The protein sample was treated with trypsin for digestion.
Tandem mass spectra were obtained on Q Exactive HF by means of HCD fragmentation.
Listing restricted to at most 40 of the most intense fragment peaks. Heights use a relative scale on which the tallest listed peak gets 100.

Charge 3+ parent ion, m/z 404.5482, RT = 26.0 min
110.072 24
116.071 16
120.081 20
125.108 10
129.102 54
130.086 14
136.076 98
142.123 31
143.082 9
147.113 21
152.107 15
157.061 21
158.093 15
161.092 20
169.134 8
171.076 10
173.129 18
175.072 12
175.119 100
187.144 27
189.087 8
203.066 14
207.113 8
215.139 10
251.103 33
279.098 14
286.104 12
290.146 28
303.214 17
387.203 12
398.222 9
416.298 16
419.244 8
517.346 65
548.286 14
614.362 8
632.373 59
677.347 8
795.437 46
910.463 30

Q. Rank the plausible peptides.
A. LTSDYDTLKR 0.99

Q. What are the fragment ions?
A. 136.076 Y immonium, 158.093 y1-17, 161.092 internal TS-28, 171.076 internal TS-18, 175.072 internal SD-28, 175.119 y1, 187.144 a2, 189.087 internal TS, 203.066 internal SD, 215.139 b2, 251.103 internal DY-28, 279.098 internal DY, 303.214 y2, 398.222 y6^2, 416.298 y3, 517.346 y4, 614.362 y5-18, 632.373 y5, 795.437 y6, 910.463 y7

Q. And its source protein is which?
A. Intraflagellar transport protein 74 homolog (Ift74, Q8BKE9), residues 522 to 531.

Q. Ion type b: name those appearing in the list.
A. b2.